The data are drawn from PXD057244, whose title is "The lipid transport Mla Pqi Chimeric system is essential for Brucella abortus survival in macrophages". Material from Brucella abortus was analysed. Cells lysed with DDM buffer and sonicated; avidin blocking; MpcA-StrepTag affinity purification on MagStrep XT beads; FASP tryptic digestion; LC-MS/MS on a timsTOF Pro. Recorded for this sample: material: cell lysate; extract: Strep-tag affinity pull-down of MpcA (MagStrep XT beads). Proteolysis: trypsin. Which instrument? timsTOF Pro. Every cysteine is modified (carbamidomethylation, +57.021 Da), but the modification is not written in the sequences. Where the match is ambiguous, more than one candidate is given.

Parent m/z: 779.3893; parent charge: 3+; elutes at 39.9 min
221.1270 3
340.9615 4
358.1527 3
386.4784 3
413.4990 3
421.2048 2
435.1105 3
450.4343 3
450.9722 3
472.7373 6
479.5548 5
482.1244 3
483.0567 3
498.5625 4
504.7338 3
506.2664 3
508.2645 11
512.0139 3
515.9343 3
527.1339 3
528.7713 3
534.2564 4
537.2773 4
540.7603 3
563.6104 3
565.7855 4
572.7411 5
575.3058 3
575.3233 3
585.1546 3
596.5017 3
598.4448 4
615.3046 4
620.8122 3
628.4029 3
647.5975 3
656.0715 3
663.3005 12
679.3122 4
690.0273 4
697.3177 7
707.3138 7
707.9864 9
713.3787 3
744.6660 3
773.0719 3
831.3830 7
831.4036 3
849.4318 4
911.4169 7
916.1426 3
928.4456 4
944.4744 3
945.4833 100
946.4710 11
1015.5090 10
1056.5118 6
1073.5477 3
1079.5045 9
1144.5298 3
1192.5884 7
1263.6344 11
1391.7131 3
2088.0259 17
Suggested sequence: FTPTSYVDPALAQPCITAAANK
Probability: 90%
Mods: only the fixed ones; Calculated monoisotopic mass: 2335.1518 Da; Bond coverage: 9 of 21; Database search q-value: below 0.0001; Protein: Lipoprotein (BruAb1_1291, Q57CK6); Species: Brucella abortus; Neutral mass: 2335.146 Da
Explained peaks:
mz,ion
221.1270,a2
528.7713,y10-NH3 2+
534.2564,b5
537.2773,y10 2+
575.3233,y6
620.8122,y12-NH3 2+
663.3005,PTSYVD internal
679.3122,b6-H2O
697.3177,b6
713.3787,y14 2+
831.4036,y8-NH3
911.4169,b8
928.4456,y9-NH3
945.4833,y9
1056.5118,y10-NH3
1073.5477,y10
1079.5045,b10
1192.5884,b11
1263.6344,b12
2088.0259,y20